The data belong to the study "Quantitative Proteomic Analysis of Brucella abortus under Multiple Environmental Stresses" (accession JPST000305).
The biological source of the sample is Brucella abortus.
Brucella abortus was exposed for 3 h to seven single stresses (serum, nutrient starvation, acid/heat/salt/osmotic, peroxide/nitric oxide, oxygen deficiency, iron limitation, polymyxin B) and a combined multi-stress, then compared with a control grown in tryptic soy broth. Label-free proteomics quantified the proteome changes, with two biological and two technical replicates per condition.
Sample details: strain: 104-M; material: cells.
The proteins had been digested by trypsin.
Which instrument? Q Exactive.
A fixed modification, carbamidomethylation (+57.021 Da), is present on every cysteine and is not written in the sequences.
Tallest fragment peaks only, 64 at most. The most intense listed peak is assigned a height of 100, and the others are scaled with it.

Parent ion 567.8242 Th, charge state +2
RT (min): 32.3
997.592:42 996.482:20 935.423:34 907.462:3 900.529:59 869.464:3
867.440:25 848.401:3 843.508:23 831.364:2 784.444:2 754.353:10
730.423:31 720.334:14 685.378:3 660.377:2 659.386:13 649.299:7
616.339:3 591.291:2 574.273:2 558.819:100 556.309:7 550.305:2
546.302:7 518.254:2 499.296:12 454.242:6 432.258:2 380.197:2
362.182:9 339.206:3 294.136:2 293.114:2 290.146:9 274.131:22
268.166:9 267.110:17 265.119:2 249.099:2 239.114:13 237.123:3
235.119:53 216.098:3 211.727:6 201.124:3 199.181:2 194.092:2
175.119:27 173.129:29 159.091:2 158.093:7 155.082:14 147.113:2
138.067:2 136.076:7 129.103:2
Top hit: HPGIALNVASR (confidence 99%)
Mods: none | Molecular formula: C49H83N17O14 | Calculated monoisotopic mass: 1133.6305 Da | Matched intensity: 61% | Observed mass: 1133.634 Da | Order not shown by the fragments: V8-S10
Assignments:
997.592:42(y10+) 996.482:20(unknown) 935.423:34(unknown) 907.462:3(unknown) 900.529:59(y9+) 869.464:3(unknown)
867.440:25(unknown) 848.401:3(unknown) 843.508:23(y8+) 831.364:2(unknown) 784.444:2(b8-H2O+) 754.353:10(unknown)
730.423:31(y7+) 720.334:14(unknown) 685.378:3(b7-H2O+) 660.377:2(unknown) 659.386:13(y6+) 649.299:7(unknown)
616.339:3(unknown) 591.291:2(unknown) 574.273:2(unknown) 558.819:100(precursor-H2O++) 556.309:7(unknown) 550.305:2(unknown)
546.302:7(y5+) 518.254:2(unknown) 499.296:12(y10++) 454.242:6(unknown) 432.258:2(y4+) 380.197:2(unknown)
362.182:9(unknown) 339.206:3(PGIA internal) 294.136:2(unknown) 293.114:2(unknown) 290.146:9(unknown) 274.131:22(b3-H2O+)
268.166:9(PGI internal) 267.110:17(unknown) 265.119:2(unknown) 249.099:2(unknown) 239.114:13(unknown) 237.123:3(unknown)
235.119:53(b2+) 216.098:3(unknown) 211.727:6(unknown) 201.124:3(unknown) 199.181:2(unknown) 194.092:2(unknown)
175.119:27(y1+) 173.129:29(unknown) 159.091:2(unknown) 158.093:7(y1-NH3+) 155.082:14(PG internal) 147.113:2(unknown)
138.067:2(unknown) 136.076:7(unknown) 129.103:2(unknown)
Probable co-eluting peptide: TVSQAMLDDR [z=2] - 201.124 is b2+, 290.146 is y2+, 649.299 is y5+, 720.334 is y6+, 848.401 is y7+, 935.423 is y8+